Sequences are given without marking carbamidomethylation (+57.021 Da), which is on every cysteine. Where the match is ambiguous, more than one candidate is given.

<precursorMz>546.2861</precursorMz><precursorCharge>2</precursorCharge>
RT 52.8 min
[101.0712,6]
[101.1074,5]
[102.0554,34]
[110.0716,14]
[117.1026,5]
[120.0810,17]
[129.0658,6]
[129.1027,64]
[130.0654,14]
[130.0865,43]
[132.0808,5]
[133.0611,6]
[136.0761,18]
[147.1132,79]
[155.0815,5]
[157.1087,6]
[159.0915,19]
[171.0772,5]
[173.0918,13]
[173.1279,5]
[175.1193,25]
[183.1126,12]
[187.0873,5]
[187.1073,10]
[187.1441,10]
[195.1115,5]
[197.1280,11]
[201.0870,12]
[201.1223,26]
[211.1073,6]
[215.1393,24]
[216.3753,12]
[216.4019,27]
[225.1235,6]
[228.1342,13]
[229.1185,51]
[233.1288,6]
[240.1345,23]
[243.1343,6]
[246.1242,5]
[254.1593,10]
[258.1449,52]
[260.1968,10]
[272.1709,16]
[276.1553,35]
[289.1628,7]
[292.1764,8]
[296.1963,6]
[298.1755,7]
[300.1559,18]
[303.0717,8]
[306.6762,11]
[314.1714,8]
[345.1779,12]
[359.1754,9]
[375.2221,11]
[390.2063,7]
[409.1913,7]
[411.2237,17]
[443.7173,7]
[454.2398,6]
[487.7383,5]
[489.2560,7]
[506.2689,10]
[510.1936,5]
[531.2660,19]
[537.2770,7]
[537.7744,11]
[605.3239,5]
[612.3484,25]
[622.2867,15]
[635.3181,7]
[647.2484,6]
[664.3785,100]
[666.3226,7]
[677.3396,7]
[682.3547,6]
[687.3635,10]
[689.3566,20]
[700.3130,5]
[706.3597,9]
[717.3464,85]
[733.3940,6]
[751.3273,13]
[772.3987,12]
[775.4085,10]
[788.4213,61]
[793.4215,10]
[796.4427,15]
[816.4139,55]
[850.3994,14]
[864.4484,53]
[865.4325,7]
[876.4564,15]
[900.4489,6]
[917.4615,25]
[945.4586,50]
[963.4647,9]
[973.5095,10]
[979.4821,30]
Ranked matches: {"RYPGGWVEK": "99%"}
Elemental formula: C51H74N14O13 | Calculated monoisotopic mass: 1090.5560 Da | Matched intensity: 43% | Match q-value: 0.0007 | Source protein: Sodium/potassium-transporting ATPase subunit alpha-2 (ATP1A2, P50993) | Position in protein: 1008-1016 | Observed mass: 1090.558 Da
Interpreted peaks: 147.1132 -> y1 | 276.1553 -> y2 | 375.2221 -> y3 | 772.3987 -> y7 | 531.2660 -> b5 | 717.3464 -> b6 | 359.1754 -> b6^2 | 816.4139 -> b7 | 945.4586 -> b8 | 129.1027 -> y1-18 | 130.0865 -> y1-17 | 258.1449 -> y2-18 | 700.3130 -> b6-17 | 292.1764 -> a2 | 689.3566 -> a6 | 788.4213 -> a7 | 917.4615 -> a8 | 537.2770 -> prec-18^2 | 537.7744 -> prec-17^2 | 101.1074 -> K immonium | 102.0554 -> E immonium | 136.0761 -> Y immonium | 159.0915 -> W immonium
Apparently also in the isolation window: ESSSHHPGIAEFPSR (3+, m/z 546.60): 175.1193 -> y1 | 506.2689 -> y4 | 635.3181 -> y5 | 876.4564 -> y8 | 973.5095 -> y9

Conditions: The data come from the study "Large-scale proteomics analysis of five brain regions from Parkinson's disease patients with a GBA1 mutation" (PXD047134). Sampled organism(s): Homo sapiens. Non-targeted proteomics of post-mortem brain tissue from Parkinson's disease patients with a GBA1 mutation, idiopathic Parkinson's disease patients and matched controls. The study asks how protein levels and pathways differ between these groups across five brain regions. Enzyme: trypsin. Peptides were fragmented with HCD and the spectra were recorded on Q Exactive HF.